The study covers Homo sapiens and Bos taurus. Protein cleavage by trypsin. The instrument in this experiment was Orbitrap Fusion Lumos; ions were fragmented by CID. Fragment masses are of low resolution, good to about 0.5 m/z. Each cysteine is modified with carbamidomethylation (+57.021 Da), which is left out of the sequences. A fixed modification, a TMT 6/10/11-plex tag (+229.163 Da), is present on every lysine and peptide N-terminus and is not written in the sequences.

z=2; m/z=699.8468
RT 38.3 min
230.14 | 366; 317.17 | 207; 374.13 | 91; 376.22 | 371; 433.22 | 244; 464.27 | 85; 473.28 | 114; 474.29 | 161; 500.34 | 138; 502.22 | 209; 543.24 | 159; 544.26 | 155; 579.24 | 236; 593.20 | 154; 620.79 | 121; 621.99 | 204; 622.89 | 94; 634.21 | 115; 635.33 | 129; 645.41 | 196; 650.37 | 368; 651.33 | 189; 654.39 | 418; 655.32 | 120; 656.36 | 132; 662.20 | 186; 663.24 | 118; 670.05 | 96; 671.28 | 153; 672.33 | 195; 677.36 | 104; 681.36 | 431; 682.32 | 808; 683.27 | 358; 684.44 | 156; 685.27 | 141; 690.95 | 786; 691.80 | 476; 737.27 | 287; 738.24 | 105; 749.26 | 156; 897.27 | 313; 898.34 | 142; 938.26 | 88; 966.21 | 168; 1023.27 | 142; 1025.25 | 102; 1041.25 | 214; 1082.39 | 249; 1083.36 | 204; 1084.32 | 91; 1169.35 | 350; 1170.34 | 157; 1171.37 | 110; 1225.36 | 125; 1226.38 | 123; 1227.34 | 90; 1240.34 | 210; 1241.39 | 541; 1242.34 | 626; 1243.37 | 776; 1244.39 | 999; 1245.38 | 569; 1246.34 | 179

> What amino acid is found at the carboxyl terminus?
K (lysine).

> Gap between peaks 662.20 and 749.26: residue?
The separation is 87.06, consistent with serine (S) at residue mass 87.03.

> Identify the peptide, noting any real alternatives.
- SGQCSGCGK [firm, 99%]

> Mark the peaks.
b1: 317.17
b2: 374.13
y1: 376.22
y2: 433.22
a3: 474.29
b3: 502.22
y3: 593.20
a4: 634.21
y4: 650.37
y4 iso1: 651.33
b4: 662.20
precursor-H2O(2+): 690.95
y5: 737.27
y5 iso1: 738.24
b5: 749.26
y6: 897.27
y6 iso1: 898.34
b7: 966.21
b8: 1023.27
y8: 1082.39
y8 iso1: 1083.36

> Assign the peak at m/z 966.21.
The peak at m/z 966.21 is the ion b7, which here means the first 7 residues (SGQCSGC), charge 1+.

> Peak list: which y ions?
y1, y2, y3, y4, y5, y6 and y8.

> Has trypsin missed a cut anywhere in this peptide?
Zero.